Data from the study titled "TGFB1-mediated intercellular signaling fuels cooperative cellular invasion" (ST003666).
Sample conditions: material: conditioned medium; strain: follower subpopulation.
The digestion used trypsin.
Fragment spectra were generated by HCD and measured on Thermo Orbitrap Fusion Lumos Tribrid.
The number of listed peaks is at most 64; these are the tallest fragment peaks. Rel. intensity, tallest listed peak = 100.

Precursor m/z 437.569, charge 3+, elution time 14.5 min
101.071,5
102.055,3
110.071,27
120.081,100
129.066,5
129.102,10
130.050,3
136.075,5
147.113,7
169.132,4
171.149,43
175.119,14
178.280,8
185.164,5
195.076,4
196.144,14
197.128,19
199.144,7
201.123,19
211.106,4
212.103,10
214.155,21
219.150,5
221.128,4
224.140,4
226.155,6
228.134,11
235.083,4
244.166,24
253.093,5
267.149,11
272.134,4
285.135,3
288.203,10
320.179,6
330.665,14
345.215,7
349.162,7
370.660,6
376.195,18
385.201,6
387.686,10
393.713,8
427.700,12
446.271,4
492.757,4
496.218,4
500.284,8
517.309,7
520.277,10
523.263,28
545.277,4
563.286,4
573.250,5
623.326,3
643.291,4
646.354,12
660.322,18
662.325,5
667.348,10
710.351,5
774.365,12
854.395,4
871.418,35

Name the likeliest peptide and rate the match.
#1 VVQLPNHFSNR (99%)

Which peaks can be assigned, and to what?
[(175.119, "y1"), (376.195, "y3"), (523.263, "y4"), (660.322, "y5"), (330.665, "y5++"), (774.365, "y6"), (387.686, "y6++"), (871.418, "y7"), (492.757, "y8++"), (199.144, "b2"), (272.134, "y2-NH3"), (643.291, "y5-NH3"), (854.395, "y7-NH3"), (427.700, "y7-NH3++"), (171.149, "a2"), (212.103, "internal-PN"), (228.134, "internal-VQ"), (285.135, "internal-HF"), (349.162, "internal-PNH"), (101.071, "Imm-Q"), (110.071, "Imm-H"), (120.081, "Imm-F")]